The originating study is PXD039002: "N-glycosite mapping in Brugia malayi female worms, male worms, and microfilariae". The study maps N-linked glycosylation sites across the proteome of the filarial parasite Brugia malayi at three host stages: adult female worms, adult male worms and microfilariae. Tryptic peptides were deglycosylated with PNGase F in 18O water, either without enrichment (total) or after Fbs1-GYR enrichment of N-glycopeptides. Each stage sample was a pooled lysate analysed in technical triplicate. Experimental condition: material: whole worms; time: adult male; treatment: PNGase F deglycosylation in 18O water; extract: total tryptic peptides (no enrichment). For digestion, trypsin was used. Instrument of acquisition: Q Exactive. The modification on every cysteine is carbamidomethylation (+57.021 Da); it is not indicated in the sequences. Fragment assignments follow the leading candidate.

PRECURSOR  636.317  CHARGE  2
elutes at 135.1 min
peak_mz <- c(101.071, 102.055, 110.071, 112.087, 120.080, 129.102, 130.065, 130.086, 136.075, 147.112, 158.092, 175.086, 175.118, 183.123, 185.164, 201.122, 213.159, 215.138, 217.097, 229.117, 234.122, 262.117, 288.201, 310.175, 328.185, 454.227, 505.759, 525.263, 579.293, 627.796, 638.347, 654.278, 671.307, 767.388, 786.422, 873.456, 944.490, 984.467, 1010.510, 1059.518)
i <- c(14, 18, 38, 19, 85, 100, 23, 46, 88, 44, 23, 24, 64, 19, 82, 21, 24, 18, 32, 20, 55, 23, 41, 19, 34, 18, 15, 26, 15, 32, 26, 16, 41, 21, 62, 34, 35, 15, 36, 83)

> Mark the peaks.
mz,ion
102.06,Imm-E
120.08,Imm-F
129.10,y1-H2O
130.09,y1-NH3
136.08,Imm-Y
147.11,y1
234.12,a2
262.12,b2
310.18,y2
454.23,y4
505.76,y9++
525.26,y5
579.29,y10++
627.80,precursor-NH3++
638.35,y6
767.39,y7
1010.51,y9

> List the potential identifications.
1. NFDKELAGSYK	0.99

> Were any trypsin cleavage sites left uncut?
Missed cleavages: 1; C-terminal to K4.

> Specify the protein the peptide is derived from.
Bm5067, isoform b (Bm5067, A0A1I9G323), residues 88 to 98 (shared; other genes: 1).

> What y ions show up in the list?
y1, y2, y4, y5, y6, y7, y9 and y10.

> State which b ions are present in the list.
b2.